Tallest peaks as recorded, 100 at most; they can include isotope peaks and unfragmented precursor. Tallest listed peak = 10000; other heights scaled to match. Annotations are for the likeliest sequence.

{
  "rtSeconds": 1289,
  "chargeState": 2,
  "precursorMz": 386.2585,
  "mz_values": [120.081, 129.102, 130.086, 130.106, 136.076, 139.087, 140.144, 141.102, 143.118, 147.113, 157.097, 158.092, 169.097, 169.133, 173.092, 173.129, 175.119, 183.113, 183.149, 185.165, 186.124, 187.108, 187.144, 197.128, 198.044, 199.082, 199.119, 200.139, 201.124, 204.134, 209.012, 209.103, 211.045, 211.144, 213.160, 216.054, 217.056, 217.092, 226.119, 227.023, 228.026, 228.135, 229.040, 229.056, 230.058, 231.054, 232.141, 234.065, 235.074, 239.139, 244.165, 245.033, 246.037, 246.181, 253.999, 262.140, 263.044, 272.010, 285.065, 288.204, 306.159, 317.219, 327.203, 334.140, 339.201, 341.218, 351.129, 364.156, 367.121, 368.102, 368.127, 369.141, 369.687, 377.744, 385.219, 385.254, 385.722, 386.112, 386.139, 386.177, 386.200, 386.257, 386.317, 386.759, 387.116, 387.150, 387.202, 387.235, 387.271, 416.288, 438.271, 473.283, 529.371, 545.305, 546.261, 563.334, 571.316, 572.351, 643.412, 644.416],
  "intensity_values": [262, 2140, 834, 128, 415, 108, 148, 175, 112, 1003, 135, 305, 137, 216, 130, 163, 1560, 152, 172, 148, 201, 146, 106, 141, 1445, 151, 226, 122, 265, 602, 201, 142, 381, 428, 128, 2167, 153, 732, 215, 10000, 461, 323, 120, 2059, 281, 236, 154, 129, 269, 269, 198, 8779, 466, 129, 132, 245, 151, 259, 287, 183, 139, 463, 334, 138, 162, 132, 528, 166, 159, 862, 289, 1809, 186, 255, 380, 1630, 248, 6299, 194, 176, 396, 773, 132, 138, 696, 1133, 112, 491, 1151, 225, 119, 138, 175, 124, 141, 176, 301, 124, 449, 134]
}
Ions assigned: 147.113 [y1], 204.134 [y2], 317.219 [y3], 416.288 [y4], 529.371 [y5], 643.412 [y6], 129.102 [y1-H2O], 130.086 [y1-NH3], 186.124 [y2-H2O], 187.108 [y2-NH3], 226.119 [b2-NH3], 339.201 [b3-NH3], 438.271 [b4-NH3], 377.744 [precursor-NH3 2+], 386.257 [precursor 2+], 130.106 [y1-H2O M+1], 386.759 [precursor 2+ M+1], 644.416 [y6 M+1]
Call: KNLVLGK
Certainty: 90%
Close rivals: none close
Calculated monoisotopic mass: 770.5014 Da
Precursor error: +1.3 ppm
Intensity explained: 13%
Backbone bonds with an ion: 6 of 6
Protein: Proto-oncogene tyrosine-protein kinase receptor Ret (RET, P07949)
Species: Homo sapiens
Neutral mass: 770.502 Da
Order taken from the database: none

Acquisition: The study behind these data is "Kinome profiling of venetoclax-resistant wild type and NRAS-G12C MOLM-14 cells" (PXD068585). The sample was taken from Homo sapiens. Sample details: strain: MOLM-14; material: cells; genotype: NRAS G12C; extract: multiplexed kinase inhibitor bead enrichment. Proteins were proteolysed with trypsin. Instrument = Q Exactive HF; fragmentation = HCD.